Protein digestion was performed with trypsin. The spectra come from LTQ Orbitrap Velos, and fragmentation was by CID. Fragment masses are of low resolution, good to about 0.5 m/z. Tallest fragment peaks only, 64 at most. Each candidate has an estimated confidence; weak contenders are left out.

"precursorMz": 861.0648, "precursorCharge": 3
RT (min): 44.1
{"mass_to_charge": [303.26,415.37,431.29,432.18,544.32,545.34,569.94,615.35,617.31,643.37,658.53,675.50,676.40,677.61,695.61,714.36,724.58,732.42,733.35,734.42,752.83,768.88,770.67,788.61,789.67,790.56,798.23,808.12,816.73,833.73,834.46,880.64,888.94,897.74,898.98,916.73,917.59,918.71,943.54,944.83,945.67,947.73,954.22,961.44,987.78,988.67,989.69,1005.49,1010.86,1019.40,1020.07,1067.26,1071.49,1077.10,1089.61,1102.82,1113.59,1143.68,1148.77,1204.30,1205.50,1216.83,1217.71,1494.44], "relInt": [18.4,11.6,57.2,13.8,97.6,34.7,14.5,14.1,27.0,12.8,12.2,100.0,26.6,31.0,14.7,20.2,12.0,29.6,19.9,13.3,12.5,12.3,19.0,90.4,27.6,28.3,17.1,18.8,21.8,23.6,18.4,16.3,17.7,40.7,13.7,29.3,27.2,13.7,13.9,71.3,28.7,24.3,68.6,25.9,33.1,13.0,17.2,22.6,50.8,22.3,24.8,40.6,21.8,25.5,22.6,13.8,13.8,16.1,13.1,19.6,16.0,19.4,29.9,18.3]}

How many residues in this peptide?
Number of residues: 21.

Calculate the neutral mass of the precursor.
First m/z − 1.00728, then × 3: 2580.173 Da.

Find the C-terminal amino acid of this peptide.
R, that is, arginine.

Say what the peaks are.
675.50: y5; 544.32: y4; 788.61: y6; 954.22: b16++; 431.29: y3; 1010.86: y17++; 897.74: b15++; 1067.26: b18-H2O++; 545.34: y4 isotope; 987.78: y8; 732.42: b6; 916.73: y7 or y15-H2O++; 789.67: y6 isotope; 676.40: y5 isotope; 961.44: b8 or y16++; 833.73: b14++; 1089.61: b9; 1019.40: b17++; 1071.49: b9-H2O; 714.36: b6-H2O; 1204.30: b20++; 1216.83: y10; 303.26: y2; 798.23: b13++; 943.54: b8-H2O; 1102.82: y9; 432.18: y3 isotope; 1148.77: y19++; 988.67: y8 isotope; 643.37: b5-H2O; 658.53: y5-NH3; 415.37: b3

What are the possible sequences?
EREM[Oxidation]VATQQEM[Oxidation]NDAQLMLQQR
Confidence: 99%

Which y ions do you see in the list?
y2, y3, y4, y5, y6, y8, y9, y10, y17 and y19.

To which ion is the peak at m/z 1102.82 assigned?
The peak at m/z 1102.82 belongs to y9, i.e. the last 9 residues (DAQLMLQQR), charge 1+.

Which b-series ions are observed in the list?
b3, b6, b9, b13, b14, b15, b16, b17 and b20.

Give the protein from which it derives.
NADH dehydrogenase [ubiquinone] 1 beta subcomplex subunit 7 (NDUFB7, F1SCH1), residues 36 to 56.